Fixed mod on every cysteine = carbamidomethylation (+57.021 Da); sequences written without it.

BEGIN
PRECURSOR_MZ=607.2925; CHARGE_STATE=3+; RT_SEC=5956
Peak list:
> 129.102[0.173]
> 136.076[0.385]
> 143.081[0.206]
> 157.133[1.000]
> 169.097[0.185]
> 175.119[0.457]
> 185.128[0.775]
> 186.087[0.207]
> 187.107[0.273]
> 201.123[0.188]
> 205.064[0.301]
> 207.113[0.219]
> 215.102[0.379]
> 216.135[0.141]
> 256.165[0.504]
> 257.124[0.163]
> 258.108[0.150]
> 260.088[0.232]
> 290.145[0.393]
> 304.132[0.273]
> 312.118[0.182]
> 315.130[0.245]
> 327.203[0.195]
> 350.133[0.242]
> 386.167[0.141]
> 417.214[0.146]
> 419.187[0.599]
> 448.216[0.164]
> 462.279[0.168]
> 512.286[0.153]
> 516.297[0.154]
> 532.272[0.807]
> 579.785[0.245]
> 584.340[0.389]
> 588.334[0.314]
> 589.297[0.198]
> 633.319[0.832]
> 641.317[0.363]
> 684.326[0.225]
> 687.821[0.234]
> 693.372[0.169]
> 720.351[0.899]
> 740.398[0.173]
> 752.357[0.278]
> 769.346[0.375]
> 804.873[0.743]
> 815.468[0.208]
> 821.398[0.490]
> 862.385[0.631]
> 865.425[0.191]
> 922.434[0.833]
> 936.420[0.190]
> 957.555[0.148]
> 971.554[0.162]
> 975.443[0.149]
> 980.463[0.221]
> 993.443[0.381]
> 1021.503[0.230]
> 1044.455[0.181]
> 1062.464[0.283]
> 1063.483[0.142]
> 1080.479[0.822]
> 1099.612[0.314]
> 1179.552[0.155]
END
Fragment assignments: y1+ = 175.119, y2+ = 290.145, y3+ = 419.187, y4+ = 532.272, y5+ = 633.319, y6+ = 720.351, y7+ = 821.398, y8+ = 936.420, y9+ = 993.443, y10+ = 1080.479, y11+ = 1179.552, b2+ = 185.128, b3+ = 256.165, b4+ = 327.203, b6+ = 512.286, b8+ = 740.398, y9-H2O+ = 975.443, y10-H2O+ = 1062.464, a2+ = 157.133, AA internal = 143.081, VS-H2O internal = 169.097, GQ internal = 186.087, VS internal = 187.107, AGQ internal = 257.124, QE internal = 258.108, SGD internal = 260.088, GQE internal = 315.130, AGQE internal = 386.167
Best match: ALAAGQEVSGDTSTLEDR - high, 99%
Chemical formula: C73H122N22O32
Calculated monoisotopic mass: 1818.8595 Da
Explained intensity: 53%
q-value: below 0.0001
Residues the ladder does not order: A1-L2, G5-Q6

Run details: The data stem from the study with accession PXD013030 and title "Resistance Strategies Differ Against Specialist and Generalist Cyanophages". Conditions of this sample: organism: Synechococcus; treatment: cyanophage infection. Enzymatic digestion was performed using trypsin. Setup: Q Exactive, HCD.